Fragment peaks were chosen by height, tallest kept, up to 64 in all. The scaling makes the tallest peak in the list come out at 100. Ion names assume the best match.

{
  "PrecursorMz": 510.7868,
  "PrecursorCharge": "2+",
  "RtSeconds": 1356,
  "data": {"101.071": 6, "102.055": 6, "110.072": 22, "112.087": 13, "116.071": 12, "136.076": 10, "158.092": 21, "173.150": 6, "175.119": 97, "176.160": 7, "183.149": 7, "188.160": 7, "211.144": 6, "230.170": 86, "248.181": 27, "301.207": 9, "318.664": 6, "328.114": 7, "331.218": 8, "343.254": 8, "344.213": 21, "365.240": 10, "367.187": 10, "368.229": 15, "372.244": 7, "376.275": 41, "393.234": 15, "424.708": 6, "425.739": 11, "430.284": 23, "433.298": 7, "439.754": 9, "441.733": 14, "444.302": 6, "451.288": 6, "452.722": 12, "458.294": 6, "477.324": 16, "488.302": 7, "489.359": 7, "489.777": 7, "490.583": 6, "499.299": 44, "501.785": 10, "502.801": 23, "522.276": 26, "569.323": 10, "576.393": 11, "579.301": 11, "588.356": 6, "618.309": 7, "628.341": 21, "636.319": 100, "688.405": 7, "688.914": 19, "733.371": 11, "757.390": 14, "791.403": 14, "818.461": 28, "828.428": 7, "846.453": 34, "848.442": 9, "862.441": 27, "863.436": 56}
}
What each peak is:
  636.319 b4
  175.119 y1
  230.170 whole tag
  499.299 y5
  846.453 b6
  818.461 a6
  522.276 b2
  158.092 y1-NH3
  628.341 y6
  393.234 b1
  368.229 y3-NH3
  112.087 immonium R-NH3
  579.301 b3
  733.371 b5
  501.785 prec-H2O++
  365.240 a1
  136.076 immonium Y
  618.309 b4-H2O
  102.055 immonium E
Candidates:
1. [TMT6plex]-YEGGPLR (prob. 0.99)
Chemical formula: C43[13C]4H74N11[15N]O13
Theoretical neutral mass: 1019.5603 Da
Error: -1.2 ppm
Share of listed intensity explained: 50%
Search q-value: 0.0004
Neutral mass: 1019.559 Da
Residues the ladder does not order: none

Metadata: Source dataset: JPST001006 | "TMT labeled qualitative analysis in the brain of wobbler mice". The sample was prepared from Mus musculus. The study compares brain proteomes of wobbler mice, a model of amyotrophic lateral sclerosis (ALS), with wild-type littermates. Samples were TMT-labelled, pooled and fractionated at high pH; each run is one fraction of the pooled mixture. Conditions of this sample: material: brain; tmt mix: wobbler and wild type; fraction: 5. Cleavage enzyme: trypsin. The data come from Q Exactive.